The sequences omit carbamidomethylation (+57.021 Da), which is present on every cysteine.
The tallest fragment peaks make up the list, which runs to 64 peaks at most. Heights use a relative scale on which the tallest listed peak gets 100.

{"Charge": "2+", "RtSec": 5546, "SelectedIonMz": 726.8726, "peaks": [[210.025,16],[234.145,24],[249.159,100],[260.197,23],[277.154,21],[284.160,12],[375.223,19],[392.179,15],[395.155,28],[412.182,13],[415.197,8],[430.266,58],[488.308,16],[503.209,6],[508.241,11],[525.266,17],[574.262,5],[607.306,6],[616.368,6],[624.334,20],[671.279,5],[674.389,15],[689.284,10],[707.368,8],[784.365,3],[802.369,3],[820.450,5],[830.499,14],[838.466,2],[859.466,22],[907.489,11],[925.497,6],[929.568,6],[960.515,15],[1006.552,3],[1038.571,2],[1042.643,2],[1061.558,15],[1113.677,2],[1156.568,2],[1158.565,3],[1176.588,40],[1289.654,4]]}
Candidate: YLDTTGQWIDLK (confidence 0.99)
PTMs: none
Chemical formula: C67H101N15O21
Theoretical neutral mass: 1451.7296 Da
Precursor mass error: +0.7 ppm
Cleavages seen: 8 of 11
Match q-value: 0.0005
Taxon: Salmo salar
Measured neutral mass: 1451.731 Da
Explained peaks: 260.197 = y(2), 375.223 = y(3), 488.308 = y(4), 674.389 = y(5), 859.466 = y(7), 960.515 = y(8), 1061.558 = y(9), 1176.588 = y(10), 277.154 = b(2), 392.179 = b(3), 1158.565 = y(10)-H2O, 249.159 = a(2), 415.197 = int WID

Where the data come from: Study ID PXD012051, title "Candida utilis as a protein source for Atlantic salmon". Derived from Salmo salar. Experimental condition: material: blood plasma. Digestion was done with trypsin. Run on Q Exactive.